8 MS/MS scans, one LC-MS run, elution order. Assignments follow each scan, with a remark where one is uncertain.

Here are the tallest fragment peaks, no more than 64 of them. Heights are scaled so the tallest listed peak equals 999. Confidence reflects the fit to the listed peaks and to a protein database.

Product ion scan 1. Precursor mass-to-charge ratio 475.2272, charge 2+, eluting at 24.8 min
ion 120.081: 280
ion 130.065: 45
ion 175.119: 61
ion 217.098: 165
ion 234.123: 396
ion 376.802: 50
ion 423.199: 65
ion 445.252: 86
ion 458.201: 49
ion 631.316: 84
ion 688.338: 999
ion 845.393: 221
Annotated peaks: 120.081 F immonium, 175.119 y1, 234.123 a2, 445.252 y4, 631.316 y6, 688.338 y7
Ranked matches:
  NFGGEQAAR - very likely
Elemental formula: C39H60N14O14 | Backbone bonds with an ion: 4 of 8

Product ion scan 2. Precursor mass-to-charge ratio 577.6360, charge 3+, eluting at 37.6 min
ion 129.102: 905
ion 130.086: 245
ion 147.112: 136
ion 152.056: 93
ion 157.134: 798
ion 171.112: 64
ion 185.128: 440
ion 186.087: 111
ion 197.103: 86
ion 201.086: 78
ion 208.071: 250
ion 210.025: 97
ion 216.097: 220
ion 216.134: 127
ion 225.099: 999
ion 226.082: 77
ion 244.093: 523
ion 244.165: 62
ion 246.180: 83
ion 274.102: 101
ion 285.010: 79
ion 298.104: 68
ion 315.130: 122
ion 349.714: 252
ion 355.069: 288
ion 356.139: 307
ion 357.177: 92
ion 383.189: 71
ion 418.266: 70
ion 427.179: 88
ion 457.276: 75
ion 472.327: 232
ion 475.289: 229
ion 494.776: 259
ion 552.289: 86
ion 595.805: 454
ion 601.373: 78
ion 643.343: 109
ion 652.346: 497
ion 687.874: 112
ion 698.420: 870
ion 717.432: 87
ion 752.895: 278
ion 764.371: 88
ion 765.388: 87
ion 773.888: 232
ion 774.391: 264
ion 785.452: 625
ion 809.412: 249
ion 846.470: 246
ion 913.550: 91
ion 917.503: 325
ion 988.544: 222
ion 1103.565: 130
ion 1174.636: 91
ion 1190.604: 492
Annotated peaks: 129.102 y1-H2O, 130.086 y1-NH3, 147.112 y1, 157.134 a2, 185.128 b2, 246.180 y2, 315.130 int. ANE, 357.177 int. NEL, 418.266 y4, 457.276 y5-H2O, 475.289 y5, 595.805 y12(2+), 643.343 y13-H2O(2+), 652.346 y13(2+), 717.432 y7, 765.388 y15-NH3(2+), 773.888 y15(2+), 774.391 y15(2+) iso1, 809.412 y16(2+), 1190.604 y12
Ranked matches:
  LANELTDAADNKGTAVK - near certain
Elemental formula: C72H123N21O28 | Backbone bonds with an ion: 9 of 16

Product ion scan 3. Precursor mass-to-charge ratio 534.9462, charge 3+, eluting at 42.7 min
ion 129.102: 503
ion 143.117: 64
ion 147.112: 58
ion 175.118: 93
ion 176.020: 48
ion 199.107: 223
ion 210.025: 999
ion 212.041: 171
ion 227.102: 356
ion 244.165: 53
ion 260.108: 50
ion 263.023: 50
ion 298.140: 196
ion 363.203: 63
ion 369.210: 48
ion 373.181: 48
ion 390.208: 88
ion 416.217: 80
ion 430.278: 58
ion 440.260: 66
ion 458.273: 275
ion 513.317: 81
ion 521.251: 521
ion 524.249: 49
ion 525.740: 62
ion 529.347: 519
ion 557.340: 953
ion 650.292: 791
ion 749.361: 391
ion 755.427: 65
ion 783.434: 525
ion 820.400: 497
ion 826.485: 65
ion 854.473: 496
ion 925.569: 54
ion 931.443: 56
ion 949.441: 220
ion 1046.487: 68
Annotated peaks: 175.118 y1, 199.107 int. PE-CO, 227.102 int. PE, 260.108 int. MQ, 373.181 y3-NH3, 390.208 y3, 430.278 a4, 440.260 b4-H2O, 458.273 b4, 521.251 y4, 529.347 a5, 557.340 b5, 650.292 y5, 783.434 b7, 820.400 y7, 949.441 y8, 1046.487 y9
Ranked matches:
  RISTVPEGIEMQSR - near certain
Elemental formula: C66H115N21O23S | Backbone bonds with an ion: 8 of 13

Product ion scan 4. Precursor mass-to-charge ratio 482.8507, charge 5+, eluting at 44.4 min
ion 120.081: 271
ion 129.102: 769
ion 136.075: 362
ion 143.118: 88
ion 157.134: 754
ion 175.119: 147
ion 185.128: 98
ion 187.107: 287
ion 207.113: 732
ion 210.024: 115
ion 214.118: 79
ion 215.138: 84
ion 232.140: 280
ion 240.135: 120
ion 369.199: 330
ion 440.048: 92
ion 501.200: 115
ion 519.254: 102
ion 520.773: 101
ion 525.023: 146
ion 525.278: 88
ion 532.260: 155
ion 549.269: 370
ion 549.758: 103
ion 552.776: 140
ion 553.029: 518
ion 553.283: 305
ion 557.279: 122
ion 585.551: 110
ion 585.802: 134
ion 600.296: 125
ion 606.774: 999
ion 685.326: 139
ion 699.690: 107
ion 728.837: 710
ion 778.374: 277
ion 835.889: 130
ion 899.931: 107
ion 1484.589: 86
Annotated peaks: 120.081 F immonium, 136.075 Y immonium, 157.134 a2, 175.119 y1, 185.128 b2, 187.107 int. VS, 232.140 y2, 369.199 y3, 519.254 y13(3+), 532.260 y4, 600.296 y15(3+), 685.326 y11(2+), 699.690 y18(3+), 728.837 y12(2+), 778.374 y13(2+), 835.889 y14(2+), 899.931 y15(2+)
Ranked matches:
  ALEKGIKDVSFDRSGFQYHGR - near certain
Elemental formula: C107H164N32O32 | Backbone bonds with an ion: 11 of 20

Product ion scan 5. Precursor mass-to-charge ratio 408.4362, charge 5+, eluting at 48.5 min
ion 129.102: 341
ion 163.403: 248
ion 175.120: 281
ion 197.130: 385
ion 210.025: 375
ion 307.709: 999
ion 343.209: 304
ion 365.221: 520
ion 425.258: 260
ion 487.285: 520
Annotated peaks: 175.120 y1, 197.130 b2, 307.709 y5(2+), 365.221 y6(2+), 487.285 y8(2+)
Ranked matches:
  PVIKVRENEPFDVALRR - very likely
Elemental formula: C91H152N28O25 | Backbone bonds with an ion: 5 of 16

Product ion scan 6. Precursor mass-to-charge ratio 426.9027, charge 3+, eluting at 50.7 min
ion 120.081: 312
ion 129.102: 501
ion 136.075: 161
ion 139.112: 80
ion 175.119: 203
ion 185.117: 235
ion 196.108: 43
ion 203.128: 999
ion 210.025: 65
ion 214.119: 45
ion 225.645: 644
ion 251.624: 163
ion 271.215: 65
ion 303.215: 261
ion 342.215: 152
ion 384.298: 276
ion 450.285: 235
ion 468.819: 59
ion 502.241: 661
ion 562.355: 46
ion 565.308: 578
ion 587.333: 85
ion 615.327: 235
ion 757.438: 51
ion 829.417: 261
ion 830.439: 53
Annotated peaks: 120.081 F immonium, 136.075 Y immonium, 175.119 y1, 225.645 y3(2+), 251.624 b4(2+), 303.215 y2, 450.285 y3, 502.241 b4, 565.308 y4, 587.333 a5, 615.327 b5, 829.417 b7
Ranked matches:
  (pyro)-QAYRIVDFKR - near certain
Elemental formula: C59H91N17O15 | Backbone bonds with an ion: 6 of 9

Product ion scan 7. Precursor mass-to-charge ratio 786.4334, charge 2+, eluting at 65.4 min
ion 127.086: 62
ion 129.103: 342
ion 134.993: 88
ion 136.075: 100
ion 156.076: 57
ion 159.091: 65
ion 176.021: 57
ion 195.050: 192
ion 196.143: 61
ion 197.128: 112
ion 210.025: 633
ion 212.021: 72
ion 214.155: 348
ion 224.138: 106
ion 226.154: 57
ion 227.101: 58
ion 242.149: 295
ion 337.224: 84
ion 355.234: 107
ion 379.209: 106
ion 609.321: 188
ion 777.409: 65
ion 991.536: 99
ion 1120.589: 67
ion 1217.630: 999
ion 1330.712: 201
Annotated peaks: 214.155 a2, 224.138 b2-H2O, 227.101 int. PE, 242.149 b2, 337.224 b3-H2O, 355.234 b3, 379.209 y3, 609.321 y11(2+), 991.536 y9, 1217.630 y11, 1330.712 y12
Ranked matches:
  QILPEANSQIVGFR - likely

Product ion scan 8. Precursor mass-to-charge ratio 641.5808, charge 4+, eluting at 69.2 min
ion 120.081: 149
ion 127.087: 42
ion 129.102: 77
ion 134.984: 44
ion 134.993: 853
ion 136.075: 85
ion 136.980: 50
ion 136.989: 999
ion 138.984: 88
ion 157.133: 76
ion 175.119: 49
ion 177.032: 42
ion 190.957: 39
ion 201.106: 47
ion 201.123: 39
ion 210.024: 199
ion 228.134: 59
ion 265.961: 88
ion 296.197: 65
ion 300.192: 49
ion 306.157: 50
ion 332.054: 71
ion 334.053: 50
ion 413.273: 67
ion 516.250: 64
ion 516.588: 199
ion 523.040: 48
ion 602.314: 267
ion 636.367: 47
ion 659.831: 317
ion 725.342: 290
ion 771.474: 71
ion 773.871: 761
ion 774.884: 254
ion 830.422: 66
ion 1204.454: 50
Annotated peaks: 136.075 Y immonium, 175.119 y1, 201.123 b2, 296.197 b3-H2O, 300.192 int. SLV, 413.273 b4, 516.250 y13(3+), 602.314 y10(2+), 659.831 y11(2+), 725.342 y12(2+), 773.871 y13(2+), 830.422 y14(2+)
Ranked matches:
  ISLVVNYDIPMDSESYVHRIGR - very likely
Elemental formula: C113H179N31O35S | Backbone bonds with an ion: 8 of 21

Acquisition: The protein sample was treated with trypsin for digestion. Data were collected on Q Exactive Plus.